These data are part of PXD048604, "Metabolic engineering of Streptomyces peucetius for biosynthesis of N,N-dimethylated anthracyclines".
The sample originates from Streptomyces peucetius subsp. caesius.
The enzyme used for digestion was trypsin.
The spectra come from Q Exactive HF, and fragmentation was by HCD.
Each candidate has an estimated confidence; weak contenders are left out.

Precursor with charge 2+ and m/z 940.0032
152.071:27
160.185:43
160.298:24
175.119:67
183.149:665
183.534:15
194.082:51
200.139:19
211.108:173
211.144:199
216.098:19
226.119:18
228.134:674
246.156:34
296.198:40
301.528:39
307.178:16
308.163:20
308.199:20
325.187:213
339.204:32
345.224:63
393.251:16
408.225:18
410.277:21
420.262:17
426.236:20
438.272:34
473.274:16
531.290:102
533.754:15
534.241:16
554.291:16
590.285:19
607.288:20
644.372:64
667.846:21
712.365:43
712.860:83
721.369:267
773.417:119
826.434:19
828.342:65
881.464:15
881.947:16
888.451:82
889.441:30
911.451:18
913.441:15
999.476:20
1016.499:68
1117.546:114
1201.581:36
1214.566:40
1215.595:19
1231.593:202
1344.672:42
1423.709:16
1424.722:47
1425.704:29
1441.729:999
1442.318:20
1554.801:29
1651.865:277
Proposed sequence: VQPIPINTQDEIGEVAR
How sure: firm
Competing matches: n/a
Mods: none
Molecular formula: C81H135N23O28
Precursor error: +3.8 ppm
Bonds covered: 14 of 16
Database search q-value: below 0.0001
Protein: histidine kinase (OGH68_26225, A0ABY6IC99)
Location: 451-467
Taxon: Streptomyces peucetius
Measured neutral mass: 1877.992 Da
Order taken from the database: V1-Q2, G13-E14
Matched peaks: 1441.729: y13 | 228.134: b2 | 183.149: PI-CO internal | 1651.865: y15 | 721.369: y13 2+ | 325.187: b3 | 1231.593: y11 | 211.144: PI internal | 211.108: b2-NH3 | 773.417: y7 | 1117.546: y10 | 531.290: y5 | 712.860: y13-NH3 2+ | 888.451: y8 | 1016.499: y9 | 175.119: y1 | 644.372: y6 | 345.224: y3 | 712.365: y13-H2O 2+ | 1344.672: y12 | 1214.566: y11-NH3 | 246.156: y2 | 438.272: b4 | 339.204: QPI internal | 1554.801: y14 | 410.277: a4 | 308.199: PIP internal | 426.236: PINT internal | 308.163: b3-NH3 | 999.476: y9-NH3 | 607.288: y11-H2O 2+ | 200.139: a2 | 216.098: NT internal | 826.434: y15 2+ | 226.119: QP internal | 420.262: b4-H2O | 881.947: y16-NH3 2+ | 307.178: b3-H2O | 1423.709: y13-H2O | 554.291: PINTQ internal | 881.464: y16-H2O 2+